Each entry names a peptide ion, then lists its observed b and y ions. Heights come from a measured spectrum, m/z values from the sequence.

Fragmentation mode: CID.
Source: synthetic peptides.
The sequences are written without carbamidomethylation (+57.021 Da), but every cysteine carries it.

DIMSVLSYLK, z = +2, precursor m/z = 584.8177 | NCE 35
229.118 = 24 (b2)
260.197 = 3 (y2)
360.159 = 12 (b3)
361.726 = 2 (y6++)
423.260 = 23 (y3)
447.191 = 9 (b4)
470.762 = 27 (y8++)
510.292 = 55 (y4)
527.304 = 2 (y9++)
546.259 = 18 (b5)
623.376 = 58 (y5)
659.343 = 33 (b6)
722.445 = 16 (y6)
746.375 = 14 (b7)
809.477 = 48 (y7)
909.439 = 3 (b8)
940.517 = 100 (y8)
1022.523 = 17 (b9)

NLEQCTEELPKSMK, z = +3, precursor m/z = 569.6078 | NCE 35
183.096 = 2 (y3++)
228.134 = 7 (b2)
352.212 = 7 (y6++)
357.177 = 4 (b3)
416.733 = 1 (y7++)
531.779 = 9 (y9++)
590.333 = 2 (y5)
611.794 = 7 (y10++)
675.823 = 23 (y11++)
715.335 = 1 (b12++)
740.345 = 100 (y12++)
746.314 = 2 (b6)
796.887 = 3 (y13++)

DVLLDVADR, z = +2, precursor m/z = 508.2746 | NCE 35
175.119 = 3 (y1)
215.103 = 46 (b2)
290.146 = 18 (y2)
328.187 = 47 (b3)
361.183 = 20 (y3)
401.227 = 47 (y7++)
441.271 = 61 (b4)
450.761 = 9 (y8++)
460.251 = 17 (y4)
556.298 = 13 (b5)
575.278 = 92 (y5)
655.366 = 26 (b6)
688.362 = 73 (y6)
726.403 = 17 (b7)
801.446 = 100 (y7)
841.430 = 3 (b8)

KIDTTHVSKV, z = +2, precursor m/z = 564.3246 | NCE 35
242.186 = 4 (b2)
246.181 = 6 (y2)
333.213 = 18 (y3)
348.687 = 3 (b6++)
357.213 = 13 (b3)
398.222 = 4 (b7++)
432.282 = 8 (y4)
441.738 = 11 (b8++)
443.735 = 2 (y8++)
458.261 = 3 (b4)
500.277 = 13 (y9++)
505.785 = 100 (b9++)
670.388 = 5 (y6)
696.367 = 12 (b6)
771.436 = 18 (y7)
795.436 = 40 (b7)
882.468 = 25 (b8)
886.463 = 36 (y8)
999.547 = 22 (y9)

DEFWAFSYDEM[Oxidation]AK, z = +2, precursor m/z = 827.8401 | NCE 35
245.077 = 4 (b2)
365.185 = 4 (y3)
392.145 = 18 (b3)
494.228 = 6 (y4)
578.225 = 18 (b4)
609.255 = 24 (y5)
632.271 = 11 (y10++)
649.262 = 42 (b5)
705.805 = 39 (y11++)
770.327 = 2 (y12++)
772.318 = 35 (y6)
796.330 = 44 (b6)
859.350 = 94 (y7)
883.362 = 14 (b7)
1006.419 = 100 (y8)
1046.425 = 6 (b8)
1077.456 = 74 (y9)
1161.452 = 5 (b9)
1263.535 = 26 (y10)
1290.495 = 3 (b10)
1410.604 = 3 (y11)
1437.530 = 3 (b11)
1508.568 = 5 (b12)

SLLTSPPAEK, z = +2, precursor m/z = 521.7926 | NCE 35
201.123 = 36 (b2)
314.207 = 34 (b3)
415.255 = 34 (b4)
421.735 = 46 (y8++)
444.245 = 1 (y4)
502.287 = 30 (b5)
541.298 = 77 (y5)
628.330 = 61 (y6)
729.378 = 100 (y7)
767.430 = 1 (b8)
842.462 = 71 (y8)
896.472 = 4 (b9)

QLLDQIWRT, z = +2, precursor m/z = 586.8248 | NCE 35
242.150 = 9 (b2)
276.167 = 46 (y2)
355.234 = 11 (b3)
409.711 = 1 (y6++)
462.246 = 100 (y3)
466.253 = 10 (y7++)
470.261 = 13 (b4)
522.795 = 1 (y8++)
527.296 = 66 (b8++)
575.330 = 24 (y4)
598.320 = 3 (b5)
703.389 = 31 (y5)
711.404 = 10 (b6)
818.416 = 36 (y6)
897.483 = 10 (b7)
931.500 = 34 (y7)

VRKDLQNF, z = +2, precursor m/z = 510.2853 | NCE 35
166.086 = 11 (y1)
256.177 = 8 (b2)
280.129 = 26 (y2)
306.695 = 2 (b5++)
370.724 = 28 (b6++)
382.701 = 3 (y6++)
384.272 = 8 (b3)
408.188 = 4 (y3)
427.746 = 72 (b7++)
460.751 = 6 (y7++)
499.299 = 28 (b4)
521.272 = 3 (y4)
612.383 = 22 (b5)
740.441 = 100 (b6)
764.394 = 10 (y6)
854.484 = 9 (b7)

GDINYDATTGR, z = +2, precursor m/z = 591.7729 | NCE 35
232.140 = 9 (y2)
286.140 = 9 (b3)
333.188 = 23 (y3)
400.183 = 13 (b4)
434.236 = 33 (y4)
449.207 = 4 (y8++)
505.273 = 58 (y5)
563.246 = 43 (b5)
620.300 = 100 (y6)
678.273 = 13 (b6)
749.310 = 17 (b7)
783.363 = 54 (y7)
850.358 = 13 (b8)
897.406 = 55 (y8)
951.405 = 7 (b9)
1008.427 = 2 (b10)
1010.490 = 1 (y9)

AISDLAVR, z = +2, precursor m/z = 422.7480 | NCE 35
175.119 = 12 (y1)
185.128 = 26 (b2)
272.160 = 4 (b3)
274.187 = 6 (y2)
330.687 = 2 (y6++)
345.224 = 11 (y3)
387.187 = 6 (b4)
458.309 = 5 (y4)
500.271 = 6 (b5)
571.309 = 4 (b6)
573.336 = 6 (y5)
660.367 = 100 (y6)
670.377 = 4 (b7)

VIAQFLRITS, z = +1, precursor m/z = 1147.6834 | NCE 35
412.255 = 2 (b4)
476.283 = 2 (y4)
559.324 = 10 (b5)
589.367 = 2 (y5)
672.408 = 5 (b6)
736.435 = 6 (y6)
828.509 = 57 (b7)
864.494 = 3 (y7)
935.531 = 5 (y8)
941.593 = 11 (b8)
1042.641 = 100 (b9)
1048.615 = 1 (y9)